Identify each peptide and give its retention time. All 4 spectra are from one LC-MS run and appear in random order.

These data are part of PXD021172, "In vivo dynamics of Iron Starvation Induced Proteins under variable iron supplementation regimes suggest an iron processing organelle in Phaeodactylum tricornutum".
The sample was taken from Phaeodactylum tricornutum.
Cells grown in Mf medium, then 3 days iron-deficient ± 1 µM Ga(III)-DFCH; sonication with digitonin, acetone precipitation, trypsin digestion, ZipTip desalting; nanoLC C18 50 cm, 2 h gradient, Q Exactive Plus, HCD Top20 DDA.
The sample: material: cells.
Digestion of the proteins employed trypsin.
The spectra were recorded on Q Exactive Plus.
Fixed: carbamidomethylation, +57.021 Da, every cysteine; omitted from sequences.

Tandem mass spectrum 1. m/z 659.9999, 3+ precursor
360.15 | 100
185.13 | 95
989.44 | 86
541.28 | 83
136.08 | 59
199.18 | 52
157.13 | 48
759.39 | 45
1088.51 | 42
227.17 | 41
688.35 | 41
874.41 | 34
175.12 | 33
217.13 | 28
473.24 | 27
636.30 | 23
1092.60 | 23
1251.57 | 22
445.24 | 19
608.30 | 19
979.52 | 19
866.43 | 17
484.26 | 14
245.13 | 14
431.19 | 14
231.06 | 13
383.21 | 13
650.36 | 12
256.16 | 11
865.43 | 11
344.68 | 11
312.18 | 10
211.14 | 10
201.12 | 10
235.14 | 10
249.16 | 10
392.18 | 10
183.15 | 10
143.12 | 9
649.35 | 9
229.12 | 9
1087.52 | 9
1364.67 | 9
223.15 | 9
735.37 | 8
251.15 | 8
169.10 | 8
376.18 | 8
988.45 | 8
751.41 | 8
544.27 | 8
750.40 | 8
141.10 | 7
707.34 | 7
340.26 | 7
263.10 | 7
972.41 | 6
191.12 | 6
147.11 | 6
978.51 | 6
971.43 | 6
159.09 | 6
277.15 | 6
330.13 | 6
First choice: LAAPFDLYVNDAFGTAHR (very high)
Fragment ions: y1 175.12, y2 312.18, y3 383.21, y4 484.26, y5 541.28, y6 688.35, y6++ 344.68, y7 759.39, y8 874.41, y9 988.45, y10 1087.52, b2 185.13, b3 256.16, y9-NH3 971.43, a2 157.13, PFD internal 360.15, FDL internal 376.18, DLY internal 392.18, APFD internal 431.19, PFDL internal 473.24, PFDLY internal 636.30, PFDLYV internal 735.37, imm Y 136.08
Likely also present: ILLLDTPLEYK, 2+, precursor 659.39. Ions: y1 147.11, b2 227.17, b3 340.26, y5 649.35, y6 750.40, y7 865.43, y8 978.51
RT: 64.5 min

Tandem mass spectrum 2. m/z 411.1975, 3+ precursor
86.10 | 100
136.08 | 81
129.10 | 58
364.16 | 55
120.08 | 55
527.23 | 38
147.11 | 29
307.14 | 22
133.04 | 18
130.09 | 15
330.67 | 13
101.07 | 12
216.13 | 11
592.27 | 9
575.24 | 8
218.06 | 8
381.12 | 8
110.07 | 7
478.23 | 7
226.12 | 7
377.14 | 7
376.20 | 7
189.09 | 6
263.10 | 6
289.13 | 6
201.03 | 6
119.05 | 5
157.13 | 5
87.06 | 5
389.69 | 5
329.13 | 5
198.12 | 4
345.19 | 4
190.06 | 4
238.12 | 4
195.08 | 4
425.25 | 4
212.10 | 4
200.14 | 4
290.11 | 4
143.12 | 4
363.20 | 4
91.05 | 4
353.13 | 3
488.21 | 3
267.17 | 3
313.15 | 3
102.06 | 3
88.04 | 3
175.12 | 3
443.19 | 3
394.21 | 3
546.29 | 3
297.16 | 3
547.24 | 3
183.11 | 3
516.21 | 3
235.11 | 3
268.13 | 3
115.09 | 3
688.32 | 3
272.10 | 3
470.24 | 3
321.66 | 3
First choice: SKFDNLYGCK (very high)
Fragment ions: y1 147.11, y2 307.14, y3 364.16, y4 527.23, b2 216.13, b3 363.20, b4 478.23, b5 592.27, y1-H2O 129.10, y1-NH3 130.09, y2-H2O 289.13, y2-NH3 290.11, b2-H2O 198.12, b3-H2O 345.19, b5-NH3 575.24, b6-NH3 688.32, GC-CO internal 190.06, GC internal 218.06, FD-CO internal 235.11, FD internal 263.10, FDN internal 377.14, YGC internal 381.12, imm L/I 86.10, imm N 87.06, imm D 88.04, imm F 120.08, imm C(cam) 133.04, imm Y 136.08
RT: 23.5 min

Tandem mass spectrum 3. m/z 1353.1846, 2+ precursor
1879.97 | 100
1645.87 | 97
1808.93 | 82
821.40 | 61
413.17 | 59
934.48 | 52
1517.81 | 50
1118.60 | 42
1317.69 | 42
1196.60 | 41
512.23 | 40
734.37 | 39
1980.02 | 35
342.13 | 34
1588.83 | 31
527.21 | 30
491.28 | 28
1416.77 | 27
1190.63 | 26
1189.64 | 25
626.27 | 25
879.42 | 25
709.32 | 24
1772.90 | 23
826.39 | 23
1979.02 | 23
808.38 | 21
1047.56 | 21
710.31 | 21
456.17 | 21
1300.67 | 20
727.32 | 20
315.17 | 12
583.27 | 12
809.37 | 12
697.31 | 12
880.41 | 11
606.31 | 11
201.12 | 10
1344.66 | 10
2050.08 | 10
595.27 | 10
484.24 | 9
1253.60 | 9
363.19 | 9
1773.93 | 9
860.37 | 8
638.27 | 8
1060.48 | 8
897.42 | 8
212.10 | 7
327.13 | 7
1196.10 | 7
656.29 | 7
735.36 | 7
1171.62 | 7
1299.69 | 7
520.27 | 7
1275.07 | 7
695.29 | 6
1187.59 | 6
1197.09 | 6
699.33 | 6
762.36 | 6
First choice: SINPDEAVAYGATVQAAILSGADKSEK (very high)
Fragment ions: y3 363.19, y4 491.28, y5 606.31, y7 734.37, y8 821.40, y9 934.48, y10 1047.56, y11 1118.60, y12 1189.64, y13 1317.69, y14 1416.77, y15 1517.81, y16 1588.83, y17 1645.87, y18 1808.93, y19 1879.97, y20 1979.02, y21 2050.08, y24++ 1196.10, b2 201.12, b3 315.17, b6 656.29, b7 727.32, b8 826.39, b9 897.42, b10 1060.48, y12-H2O 1171.62, y13-H2O 1299.69, y13-NH3 1300.67, y24-NH3++ 1187.59, b6-H2O 638.27, b7-H2O 709.32, b7-NH3 710.31, b8-H2O 808.38, b8-NH3 809.37, b9-H2O 879.42, b9-NH3 880.41, a7 699.33, prec-NH3++ 1344.66, NP internal 212.10, NPD internal 327.13, PDE internal 342.13, PDEA internal 413.17, NPDE internal 456.17, PDEAV internal 512.23, PDEAVA internal 583.27, y12 13C 1190.63, y20 13C 1980.02
RT: 67.0 min

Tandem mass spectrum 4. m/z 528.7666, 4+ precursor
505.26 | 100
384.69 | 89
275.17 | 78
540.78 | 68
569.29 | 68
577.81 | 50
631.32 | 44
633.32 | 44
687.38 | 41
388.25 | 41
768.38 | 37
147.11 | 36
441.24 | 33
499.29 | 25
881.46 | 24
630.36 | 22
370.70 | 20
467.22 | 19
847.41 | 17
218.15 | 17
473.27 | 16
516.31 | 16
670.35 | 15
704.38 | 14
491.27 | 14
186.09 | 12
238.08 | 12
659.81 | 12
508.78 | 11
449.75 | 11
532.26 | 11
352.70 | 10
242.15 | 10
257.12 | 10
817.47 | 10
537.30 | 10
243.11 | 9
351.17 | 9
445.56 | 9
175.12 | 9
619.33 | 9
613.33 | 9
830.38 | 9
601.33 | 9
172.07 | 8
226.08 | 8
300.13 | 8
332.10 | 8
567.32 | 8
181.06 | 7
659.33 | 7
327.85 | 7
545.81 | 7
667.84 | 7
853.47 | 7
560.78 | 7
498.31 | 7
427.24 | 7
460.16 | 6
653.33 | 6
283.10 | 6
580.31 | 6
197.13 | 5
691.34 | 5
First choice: M(ox)REVVHIQAGQCGNQIGAK (very high)
Fragment ions: y1 147.11, y2 218.15, y3 275.17, y4 388.25, y5 516.31, y6 630.36, y7 687.38, y8 847.41, b4 532.26, b5 631.32, b6 768.38, b6++ 384.69, b7 881.46, b7++ 441.24, b8++ 505.26, b9++ 540.78, b10++ 569.29, b11++ 633.32, y5-NH3 499.29, y6-NH3 613.33, y7-NH3 670.35, y8-NH3 830.38, b5-CH4SO 567.32, b6-CH4SO 704.38, b7-CH4SO 817.47, b10-NH3++ 560.78, a7 853.47, GN internal 172.07, GQ internal 186.09, IQ internal 242.15, NQ internal 243.11, QAG internal 257.12, GNQ internal 300.13, CGN internal 332.10, QCGN internal 460.16
RT: 20.0 min